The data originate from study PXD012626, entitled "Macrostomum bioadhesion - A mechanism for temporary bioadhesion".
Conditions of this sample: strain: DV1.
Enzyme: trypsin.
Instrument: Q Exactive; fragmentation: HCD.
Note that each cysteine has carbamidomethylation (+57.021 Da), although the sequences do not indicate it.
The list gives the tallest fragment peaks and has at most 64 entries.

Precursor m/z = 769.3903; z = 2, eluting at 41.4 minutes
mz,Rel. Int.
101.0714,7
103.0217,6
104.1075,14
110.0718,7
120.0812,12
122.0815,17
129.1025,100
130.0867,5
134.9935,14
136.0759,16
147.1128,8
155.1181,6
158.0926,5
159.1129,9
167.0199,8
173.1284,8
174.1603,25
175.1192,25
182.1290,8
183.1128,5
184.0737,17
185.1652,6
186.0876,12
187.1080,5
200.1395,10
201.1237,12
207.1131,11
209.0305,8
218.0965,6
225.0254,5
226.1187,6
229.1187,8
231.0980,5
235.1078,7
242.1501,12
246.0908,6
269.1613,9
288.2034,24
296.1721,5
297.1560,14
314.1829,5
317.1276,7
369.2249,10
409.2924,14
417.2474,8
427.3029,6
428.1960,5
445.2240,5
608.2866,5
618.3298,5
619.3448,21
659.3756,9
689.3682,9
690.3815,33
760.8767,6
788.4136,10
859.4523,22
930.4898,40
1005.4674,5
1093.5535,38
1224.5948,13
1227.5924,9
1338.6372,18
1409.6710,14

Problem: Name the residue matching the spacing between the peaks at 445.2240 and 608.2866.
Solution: The spacing comes out at 163.0626. That corresponds to tyrosine (Y), residue mass 163.0633.

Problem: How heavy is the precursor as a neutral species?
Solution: 1536.766 Da; that is (m/z − 1.00728) times 2.

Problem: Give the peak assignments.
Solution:
  175.1192 y1
  288.2034 y2
  417.2474 y3
  659.3756 y5
  788.4136 y6
  859.4523 y7
  930.4898 y8
  1093.5535 y9
  1224.5948 y10
  1338.6372 y11
  1409.6710 y12
  200.1395 b2
  314.1829 b3
  445.2240 b4
  608.2866 b5
  158.0926 y1-NH3
  182.1290 b2-H2O
  183.1128 b2-NH3
  296.1721 b3-H2O
  297.1560 b3-NH3
  428.1960 b4-NH3
  760.8767 precursor-NH3²⁺
  317.1276 int(ANM)
  136.0759 immonium Y

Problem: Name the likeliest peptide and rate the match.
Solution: KANMYAAELEELR, 0.99

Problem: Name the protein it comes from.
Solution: Paramyosin (A0A1I8JI03), residues 1703 to 1715; the same sequence is also encoded elsewhere (other genes: 3).

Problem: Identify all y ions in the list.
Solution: y1, y2, y3, y5, y6, y7, y8, y9, y10, y11 and y12.

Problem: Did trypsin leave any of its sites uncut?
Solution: The number of missed sites is 1: after K1.

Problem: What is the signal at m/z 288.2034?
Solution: m/z 288.2034 = y2; the last 2 residues (LR), charge 1+.